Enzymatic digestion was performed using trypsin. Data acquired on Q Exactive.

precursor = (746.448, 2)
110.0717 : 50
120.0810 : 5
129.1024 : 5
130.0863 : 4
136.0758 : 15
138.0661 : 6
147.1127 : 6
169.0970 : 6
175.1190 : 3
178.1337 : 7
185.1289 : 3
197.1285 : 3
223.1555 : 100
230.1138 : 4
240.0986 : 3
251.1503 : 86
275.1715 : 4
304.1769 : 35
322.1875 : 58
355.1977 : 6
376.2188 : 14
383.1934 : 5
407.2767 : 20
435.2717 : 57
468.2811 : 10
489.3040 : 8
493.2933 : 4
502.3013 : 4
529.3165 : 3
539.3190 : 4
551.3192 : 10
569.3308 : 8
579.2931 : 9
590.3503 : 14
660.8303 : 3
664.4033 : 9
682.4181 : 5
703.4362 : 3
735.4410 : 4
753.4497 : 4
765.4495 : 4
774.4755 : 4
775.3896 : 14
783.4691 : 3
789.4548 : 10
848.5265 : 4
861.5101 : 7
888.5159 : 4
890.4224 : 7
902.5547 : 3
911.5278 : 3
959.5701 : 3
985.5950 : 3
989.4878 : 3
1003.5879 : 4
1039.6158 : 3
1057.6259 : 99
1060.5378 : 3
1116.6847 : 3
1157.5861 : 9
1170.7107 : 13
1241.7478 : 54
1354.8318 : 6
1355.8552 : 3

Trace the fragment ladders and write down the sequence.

The uncharged mass of the precursor at m/z 746.448 (2+) is 1490.881 Da.

y ladder, read from the C-terminal end, beginning with water plus a proton (19.018):
y1 147.1127: +128.0949 = K
y2 275.1715: +128.0588 = Q
y3 376.2188: +101.0473 = T
y4 489.3040: +113.0852 = L/I
y5 590.3503: +101.0463 = T
y6 703.4362: +113.0859 = L/I
y7 774.4755: +71.0393 = A
y8 861.5101: +87.0346 = S
y10 1057.6259: +196.1158 = a mass that would fit P + V
y11 1170.7107: +113.0848 = L/I
y12 1241.7478: +71.0371 = A
y13 1354.8318: +113.0840 = L/I
What remains between the final y ion and the whole peptide (MH+)? 137.06 = H

b series, N-terminal end first, starting from the mass of a proton (1.007):
b2 251.1503: +250.1430 = a mass that would fit H + L/I
b3 322.1875: +71.0372 = A
b4 435.2717: +113.0842 = L/I
b? 789.4548: +354.1831 = residues not identified by this step
b? 902.5547: +113.0999 = L/I
b? 1003.5879: +101.0332 = T
b? 1116.6847: +113.0968 = L/I
Step from the final b ion to the whole peptide (MH+ - H2O): 357.19 = residues not identified by this step

What the steps support is HLAL<gap 196.1158>SALTLTQK; they leave the rest open. Each L may be isoleucine.

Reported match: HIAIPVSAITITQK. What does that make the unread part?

- PV: calculated 196.121, observed 196.1158
The whole peptide comes to 1490.882 Da, against 1490.881 measured.

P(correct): 0.99
Marked peaks: [(147.1127, "y1"), (275.1715, "y2"), (376.2188, "y3"), (489.3040, "y4"), (590.3503, "y5"), (703.4362, "y6"), (774.4755, "y7"), (861.5101, "y8"), (1057.6259, "y10"), (529.3165, "y10^2"), (1170.7107, "y11"), (1241.7478, "y12"), (1354.8318, "y13"), (251.1503, "b2"), (322.1875, "b3"), (435.2717, "b4"), (789.4548, "b8"), (902.5547, "b9"), (1003.5879, "b10"), (502.3013, "b10^2"), (1116.6847, "b11"), (129.1024, "y1-H2O"), (130.0863, "y1-NH3"), (1039.6158, "y10-H2O"), (304.1769, "b3-H2O"), (493.2933, "b10-H2O^2"), (223.1555, "a2"), (407.2767, "a4"), (185.1289, "int(IA)"), (197.1285, "int(PV)"), (230.1138, "int(TQ)"), (355.1977, "int(PVSA)"), (468.2811, "int(PVSAI)"), (569.3308, "int(PVSAIT)"), (110.0717, "imm. H")]
Probably mixed in: GIYPAVDPLDSTSR (2+, m/z 745.88): y1 175.1190, y7 775.3896, y8 890.4224, y9 989.4878, y11 1157.5861